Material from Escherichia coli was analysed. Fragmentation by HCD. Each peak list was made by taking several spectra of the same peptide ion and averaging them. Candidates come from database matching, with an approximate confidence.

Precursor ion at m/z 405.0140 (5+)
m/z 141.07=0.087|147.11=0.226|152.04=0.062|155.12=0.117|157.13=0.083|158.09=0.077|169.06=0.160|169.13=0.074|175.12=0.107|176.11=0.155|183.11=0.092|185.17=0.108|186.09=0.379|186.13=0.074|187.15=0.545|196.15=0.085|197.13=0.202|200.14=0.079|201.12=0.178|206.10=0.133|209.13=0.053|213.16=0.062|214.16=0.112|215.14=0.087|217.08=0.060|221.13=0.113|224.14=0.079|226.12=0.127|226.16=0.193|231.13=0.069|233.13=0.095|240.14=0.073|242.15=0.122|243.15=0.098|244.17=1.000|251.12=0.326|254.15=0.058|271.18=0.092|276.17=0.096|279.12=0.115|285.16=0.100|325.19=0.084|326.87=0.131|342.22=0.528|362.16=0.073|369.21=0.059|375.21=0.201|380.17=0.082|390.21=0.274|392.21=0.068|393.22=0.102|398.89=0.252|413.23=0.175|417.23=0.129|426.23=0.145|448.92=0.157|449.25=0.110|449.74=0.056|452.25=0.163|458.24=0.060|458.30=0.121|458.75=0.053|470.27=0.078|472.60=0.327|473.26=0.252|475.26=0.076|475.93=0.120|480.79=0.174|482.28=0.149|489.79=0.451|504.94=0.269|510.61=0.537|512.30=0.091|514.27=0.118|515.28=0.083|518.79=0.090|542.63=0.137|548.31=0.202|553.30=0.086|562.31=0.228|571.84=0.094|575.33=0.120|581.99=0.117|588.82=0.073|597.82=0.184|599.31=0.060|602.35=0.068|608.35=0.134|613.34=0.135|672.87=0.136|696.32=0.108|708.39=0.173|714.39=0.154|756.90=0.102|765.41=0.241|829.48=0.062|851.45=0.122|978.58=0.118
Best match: QIIDEDLASGKHTTVHTR 99%
Formula: C85H141N27O30
Backbone bonds with an ion: 13 of 17
Protein's organism: Escherichia coli
Stretches of unproven order: Q1-I2, I3-D4, D6-L7, G10-K11
Ions assigned:
ion	m/z
y11+++	398.89
y10++	562.31
y10+++	375.21
y11++	597.82
y3	413.23
b4-H2O	452.25
y6	714.39
y7++	426.23
y5	613.34
y7-H2O++	417.23
y7	851.45
b2	242.15
a2	214.16
b6-H2O	696.32
y1	175.12
y2	276.17
y4	512.30
y9++	518.79
y10-H2O++	553.30
b2-H2O	224.14
b4	470.27
y1-NH3	158.09
y11-H2O++	588.82
b5	599.31